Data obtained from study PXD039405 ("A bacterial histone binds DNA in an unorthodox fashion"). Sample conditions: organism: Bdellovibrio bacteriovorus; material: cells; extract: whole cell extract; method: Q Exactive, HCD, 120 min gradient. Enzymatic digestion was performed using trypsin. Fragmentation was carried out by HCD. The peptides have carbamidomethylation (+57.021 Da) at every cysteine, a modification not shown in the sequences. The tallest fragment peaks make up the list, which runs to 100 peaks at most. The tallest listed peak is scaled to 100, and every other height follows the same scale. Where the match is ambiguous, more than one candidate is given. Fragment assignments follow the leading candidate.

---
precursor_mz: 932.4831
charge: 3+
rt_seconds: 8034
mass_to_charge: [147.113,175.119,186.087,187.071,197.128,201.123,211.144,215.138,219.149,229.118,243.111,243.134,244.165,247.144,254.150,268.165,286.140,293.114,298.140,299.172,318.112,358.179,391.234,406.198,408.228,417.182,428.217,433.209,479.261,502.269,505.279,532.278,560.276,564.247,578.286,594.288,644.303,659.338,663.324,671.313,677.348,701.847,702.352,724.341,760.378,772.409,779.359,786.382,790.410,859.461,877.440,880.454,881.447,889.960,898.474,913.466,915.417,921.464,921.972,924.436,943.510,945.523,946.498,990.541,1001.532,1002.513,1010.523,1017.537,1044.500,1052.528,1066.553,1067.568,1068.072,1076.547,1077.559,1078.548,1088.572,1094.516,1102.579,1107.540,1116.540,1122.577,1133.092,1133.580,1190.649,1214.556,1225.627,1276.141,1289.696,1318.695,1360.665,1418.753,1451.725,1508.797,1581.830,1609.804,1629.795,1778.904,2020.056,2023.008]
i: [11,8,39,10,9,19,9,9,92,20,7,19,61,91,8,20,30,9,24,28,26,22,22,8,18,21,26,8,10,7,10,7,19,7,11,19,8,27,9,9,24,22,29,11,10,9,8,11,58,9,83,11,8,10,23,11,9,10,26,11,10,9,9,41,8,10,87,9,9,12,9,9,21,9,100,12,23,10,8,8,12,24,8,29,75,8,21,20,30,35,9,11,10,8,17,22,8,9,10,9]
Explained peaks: y1 +K (147.113) | y2 +P (244.165) | y3 +F (391.234) | y4 +N (505.279) | y9 (1122.577) | y11 +PV (1318.695) | y14 +GPH (1609.804) | y18 (2020.056) | y18++ (1010.523) | y22++ (1225.627) | b2 +VF (247.144) | b5 +VGE (532.278) | b6 +M (663.324) | b9 +IPE (1002.513) | y7-NH3 (877.440) | y18-H2O++ (1001.532) | a2 (219.149) | int(IGP) (268.165) | int(VGE) (286.140) | int(PEA) (298.140) | int(GEM) (318.112) | int(VGEM) (417.182) | int(FVGE) (433.209) | int(PHPVPM) (659.338)
Peptide: VFVGEMIPEAIGPHPVPMFEINFPK, probability 99%
Explained intensity: 38%
Source protein: DOPA 4,5-dioxygenase (B9G79_14850, A0A1Z3NBA8)
Residues: 50-74
Species: Bdellovibrio bacteriovorus
Observed mass: 2794.427 Da
Residues whose order the peaks leave open: V1-F2, G4-E5, P8-E9, A10-I11, G12-H14, P15-V16, P17-I21